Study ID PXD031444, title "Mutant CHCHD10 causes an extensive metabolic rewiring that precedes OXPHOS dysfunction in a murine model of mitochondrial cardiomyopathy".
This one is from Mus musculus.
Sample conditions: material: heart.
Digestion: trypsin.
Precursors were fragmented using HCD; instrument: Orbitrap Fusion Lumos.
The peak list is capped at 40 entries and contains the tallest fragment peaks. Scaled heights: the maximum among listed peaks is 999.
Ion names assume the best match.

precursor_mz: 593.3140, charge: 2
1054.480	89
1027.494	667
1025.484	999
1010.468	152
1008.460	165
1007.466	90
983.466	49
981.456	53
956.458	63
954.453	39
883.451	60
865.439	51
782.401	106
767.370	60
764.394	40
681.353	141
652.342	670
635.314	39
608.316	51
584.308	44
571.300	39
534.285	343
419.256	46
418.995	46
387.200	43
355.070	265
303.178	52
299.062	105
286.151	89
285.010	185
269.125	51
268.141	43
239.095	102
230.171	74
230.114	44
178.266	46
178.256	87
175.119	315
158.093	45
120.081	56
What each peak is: {"y1": 175.12, "y2": 303.18, "y5": 652.34, "y6": 767.37, "b1": 419.26, "b2": 534.29, "b3": 681.35, "b4": 782.40, "b5": 883.45, "y1-NH3": 158.09, "y2-NH3": 286.15, "y3-NH3": 387.20, "y5-NH3": 635.31, "b4-H2O": 764.39, "b5-H2O": 865.44, "p-H2O++": 584.31, "immonium F": 120.08}
ID: [+304.2071]-NDFTTQR (0.99)
Modifications: a TMTpro tag on the N-terminus
Mass error: +2.0 ppm
Protein match: Myosin-6 (Myh6, Q02566)
Location: 1273-1279
Organism: Mus musculus
Specificity: one end was not made by the enzyme